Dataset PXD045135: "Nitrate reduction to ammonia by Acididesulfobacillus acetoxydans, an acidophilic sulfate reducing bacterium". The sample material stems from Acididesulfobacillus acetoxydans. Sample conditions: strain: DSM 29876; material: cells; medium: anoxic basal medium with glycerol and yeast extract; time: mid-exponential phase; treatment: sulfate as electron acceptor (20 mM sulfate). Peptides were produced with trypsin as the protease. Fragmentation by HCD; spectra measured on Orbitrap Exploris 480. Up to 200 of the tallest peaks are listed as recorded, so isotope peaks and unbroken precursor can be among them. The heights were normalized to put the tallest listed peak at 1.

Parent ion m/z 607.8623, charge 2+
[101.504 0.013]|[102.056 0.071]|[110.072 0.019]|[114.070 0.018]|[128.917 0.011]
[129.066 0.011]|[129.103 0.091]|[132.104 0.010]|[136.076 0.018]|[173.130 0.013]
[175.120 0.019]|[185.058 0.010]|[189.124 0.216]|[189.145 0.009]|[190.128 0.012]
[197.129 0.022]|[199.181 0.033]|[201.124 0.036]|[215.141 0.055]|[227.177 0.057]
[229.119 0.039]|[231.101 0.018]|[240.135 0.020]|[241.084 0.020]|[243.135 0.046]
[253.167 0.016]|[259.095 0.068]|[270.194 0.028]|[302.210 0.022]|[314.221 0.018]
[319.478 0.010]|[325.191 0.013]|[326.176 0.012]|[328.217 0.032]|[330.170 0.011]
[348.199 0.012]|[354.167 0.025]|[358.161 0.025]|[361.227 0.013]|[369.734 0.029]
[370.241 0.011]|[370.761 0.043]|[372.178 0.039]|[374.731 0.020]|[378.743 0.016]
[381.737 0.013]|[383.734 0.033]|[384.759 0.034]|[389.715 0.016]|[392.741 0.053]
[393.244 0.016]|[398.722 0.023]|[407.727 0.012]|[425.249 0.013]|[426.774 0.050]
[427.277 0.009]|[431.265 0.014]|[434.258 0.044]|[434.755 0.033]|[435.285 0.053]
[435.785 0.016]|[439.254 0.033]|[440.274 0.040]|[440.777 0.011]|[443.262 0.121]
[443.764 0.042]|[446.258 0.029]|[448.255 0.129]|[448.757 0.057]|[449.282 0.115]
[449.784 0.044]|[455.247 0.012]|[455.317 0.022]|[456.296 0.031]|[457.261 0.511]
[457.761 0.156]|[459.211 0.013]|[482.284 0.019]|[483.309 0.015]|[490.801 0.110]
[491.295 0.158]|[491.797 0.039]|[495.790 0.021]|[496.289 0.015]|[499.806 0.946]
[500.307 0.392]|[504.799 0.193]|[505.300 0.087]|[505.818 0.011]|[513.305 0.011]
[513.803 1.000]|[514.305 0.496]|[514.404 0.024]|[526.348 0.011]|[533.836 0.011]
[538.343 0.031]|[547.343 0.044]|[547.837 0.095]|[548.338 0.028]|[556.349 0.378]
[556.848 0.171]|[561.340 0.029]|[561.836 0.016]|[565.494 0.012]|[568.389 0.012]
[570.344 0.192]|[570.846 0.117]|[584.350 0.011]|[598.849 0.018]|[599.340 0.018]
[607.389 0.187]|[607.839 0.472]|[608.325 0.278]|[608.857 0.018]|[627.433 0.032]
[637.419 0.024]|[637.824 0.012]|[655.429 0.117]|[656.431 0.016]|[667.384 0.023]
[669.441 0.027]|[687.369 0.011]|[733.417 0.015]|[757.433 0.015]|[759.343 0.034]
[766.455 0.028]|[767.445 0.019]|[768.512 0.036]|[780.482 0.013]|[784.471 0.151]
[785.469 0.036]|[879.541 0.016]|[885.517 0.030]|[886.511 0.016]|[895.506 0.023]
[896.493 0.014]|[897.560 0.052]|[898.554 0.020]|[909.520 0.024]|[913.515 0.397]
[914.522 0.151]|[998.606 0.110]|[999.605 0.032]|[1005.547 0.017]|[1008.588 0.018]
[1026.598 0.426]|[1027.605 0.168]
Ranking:
1. LRGKTVEEILG, 99%
Modifications: none | Elemental formula: C53H95N15O17 | Error: +5.8 ppm | Intensity explained: 53% | Bond coverage: 6 of 10
Peak assignments:
m/z 102.056: immonium E
m/z 173.130: int. TV-CO
m/z 189.124: y2
m/z 190.128: y2 isotope
m/z 199.181: int. IL-CO
m/z 201.124: int. TV
m/z 215.141: int. EI-CO
m/z 227.177: int. IL
m/z 229.119: int. VE
m/z 231.101: int. EE-CO
m/z 241.084: int. EE-H2O
m/z 243.135: int. EI
m/z 253.167: b2-NH3
m/z 259.095: int. EE
m/z 270.194: b2
m/z 302.210: y3
m/z 328.217: b6++
m/z 330.170: int. TVE
m/z 354.167: int. EEI-H2O
m/z 358.161: int. VEE
m/z 372.178: int. EEI
m/z 383.734: b7-H2O++
m/z 392.741: b7++
m/z 393.244: b7++ isotope
m/z 448.255: b8-H2O++
m/z 448.757: b8-H2O++ isotope
m/z 457.261: b8++
m/z 457.761: b8++ isotope
m/z 459.211: int. TVEE
m/z 504.799: b9-H2O++
m/z 505.300: b9-H2O++ isotope
m/z 513.803: b9++
m/z 514.305: b9++ isotope
m/z 561.340: b10-H2O++
m/z 570.344: b10++
m/z 570.846: b10++ isotope
m/z 627.433: a6
m/z 637.419: b6-H2O
m/z 655.429: b6
m/z 656.431: b6 isotope
m/z 766.455: b7-H2O
m/z 767.445: b7-NH3
m/z 784.471: b7
m/z 785.469: b7 isotope
m/z 885.517: a8
m/z 895.506: b8-H2O
m/z 896.493: b8-NH3
m/z 913.515: b8
m/z 914.522: b8 isotope
m/z 998.606: a9
m/z 999.605: a9 isotope
m/z 1008.588: b9-H2O
m/z 1026.598: b9
m/z 1027.605: b9 isotope